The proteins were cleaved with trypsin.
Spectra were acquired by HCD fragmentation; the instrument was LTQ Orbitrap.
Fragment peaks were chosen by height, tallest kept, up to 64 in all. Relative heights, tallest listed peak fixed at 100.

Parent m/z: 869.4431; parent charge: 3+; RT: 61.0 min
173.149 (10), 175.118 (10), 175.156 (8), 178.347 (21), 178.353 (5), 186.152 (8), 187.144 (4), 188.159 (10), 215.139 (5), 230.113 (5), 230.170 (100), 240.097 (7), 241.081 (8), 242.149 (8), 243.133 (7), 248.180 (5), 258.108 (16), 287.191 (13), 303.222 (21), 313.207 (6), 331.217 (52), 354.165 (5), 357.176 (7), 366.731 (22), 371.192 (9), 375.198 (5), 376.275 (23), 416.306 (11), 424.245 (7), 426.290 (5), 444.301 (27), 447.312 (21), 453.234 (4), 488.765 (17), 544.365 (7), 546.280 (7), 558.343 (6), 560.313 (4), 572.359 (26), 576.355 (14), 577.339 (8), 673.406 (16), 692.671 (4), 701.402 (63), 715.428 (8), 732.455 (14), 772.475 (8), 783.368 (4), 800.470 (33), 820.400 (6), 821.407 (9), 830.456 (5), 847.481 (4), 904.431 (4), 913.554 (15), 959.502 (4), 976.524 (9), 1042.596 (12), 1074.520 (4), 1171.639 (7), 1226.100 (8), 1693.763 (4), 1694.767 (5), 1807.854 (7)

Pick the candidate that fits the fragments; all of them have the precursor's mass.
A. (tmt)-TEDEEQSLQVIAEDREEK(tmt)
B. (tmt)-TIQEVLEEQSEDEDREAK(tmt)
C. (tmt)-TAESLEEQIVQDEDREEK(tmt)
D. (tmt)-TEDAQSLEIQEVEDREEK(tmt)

Option B: (tmt)-TIQEVLEEQSEDEDREAK(tmt). Matched b and y ions: 2 for A, 19 for B, 2 for C and 2 for D.

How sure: 0.99
Annotation:
mz,ion
230.170,intact tag
701.402,b4+
331.217,b1+
800.470,b5+
444.301,b2+
572.359,b3+
376.275,y1+
366.731,y4++
303.222,a1+
447.312,y2+
488.765,y6++
673.406,a4+
258.108,QE internal
913.554,b6+
576.355,y3+
732.455,y4+
1042.596,b7+
416.306,a2+
976.524,y6+
371.192,IQE internal
242.149,IQ internal
772.475,a5+
715.428,y4-NH3+
424.245,y5++
240.097,QE-H2O internal
546.280,y7++
357.176,QEV internal
1171.639,b8+
544.365,a3+
243.133,LE internal
558.343,y3-H2O+
830.456,y5-NH3+
426.290,b2-H2O+
1694.767,y12+ isotope
215.139,LE-CO internal
230.113,QE-CO internal
847.481,y5+
1693.763,y12+
1074.520,y7-NH3+
959.502,y6-NH3+